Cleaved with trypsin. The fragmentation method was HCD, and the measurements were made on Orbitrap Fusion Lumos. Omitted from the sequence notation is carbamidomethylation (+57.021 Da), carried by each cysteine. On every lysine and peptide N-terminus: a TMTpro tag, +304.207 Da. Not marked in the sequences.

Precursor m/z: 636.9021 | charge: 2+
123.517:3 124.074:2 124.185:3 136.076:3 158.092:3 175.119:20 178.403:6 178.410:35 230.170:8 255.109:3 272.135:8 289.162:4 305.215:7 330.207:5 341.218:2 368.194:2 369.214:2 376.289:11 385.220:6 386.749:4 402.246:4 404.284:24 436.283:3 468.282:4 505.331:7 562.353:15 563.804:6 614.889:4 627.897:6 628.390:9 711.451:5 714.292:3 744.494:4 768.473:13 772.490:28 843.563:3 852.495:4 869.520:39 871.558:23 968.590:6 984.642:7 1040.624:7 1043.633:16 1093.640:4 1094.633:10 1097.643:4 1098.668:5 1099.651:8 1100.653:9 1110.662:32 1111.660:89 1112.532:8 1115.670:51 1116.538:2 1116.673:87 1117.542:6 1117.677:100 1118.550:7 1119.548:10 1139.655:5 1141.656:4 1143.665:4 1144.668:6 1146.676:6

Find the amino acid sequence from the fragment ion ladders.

A precursor at m/z 636.9021 with charge 2+ means a neutral mass of 1271.790 Da.

Reading the y ions from the C-terminus, with water plus a proton (19.018) as the start:
y1 175.119: +156.101 = R
y2 289.162: +114.043 = N
y3 402.246: +113.084 = L/I
y 711.451: +309.205 = residues not identified by this step
y 768.473: +57.022 = G
y 869.520: +101.047 = T
Last y ion to whole peptide (MH+): 403.28 = V with the terminal +304.21

b ladder from the N-terminus, baseline proton = 1.007:
b1 404.284: +403.277 = V with the terminal +304.21
b2 505.331: +101.047 = T
b3 562.353: +57.022 = G
b5 772.490: +210.137 = a gap that fits L/I + P (order open)
b6 871.558: +99.068 = V
b7 984.642: +113.084 = L/I
Remainder from the last b ion to MH+ minus water: 270.14 = a gap that fits N + R (order open)

Sequence with mass gaps: VTG(210.137 Da)VLNR. I and L are not distinguished.

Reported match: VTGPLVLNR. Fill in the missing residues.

210.137 = PL (calculated 210.137)
Peptide mass: 1271.789 Da (calculated).

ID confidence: near certain
Fragment annotation:
158.092 → y(1)-NH3
175.119 → y(1)
272.135 → y(2)-NH3
289.162 → y(2)
305.215 → intact tag
369.214 → internal-TGPL
376.289 → a(1)
385.220 → y(3)-NH3
402.246 → y(3)
404.284 → b(1)
505.331 → b(2)
562.353 → b(3)
627.897 → prec-H2O²⁺
628.390 → prec-NH3²⁺
711.451 → y(6)
744.494 → a(5)
768.473 → y(7)
772.490 → b(5)
843.563 → a(6)
852.495 → y(8)-NH3
869.520 → y(8)
871.558 → b(6)
984.642 → b(7)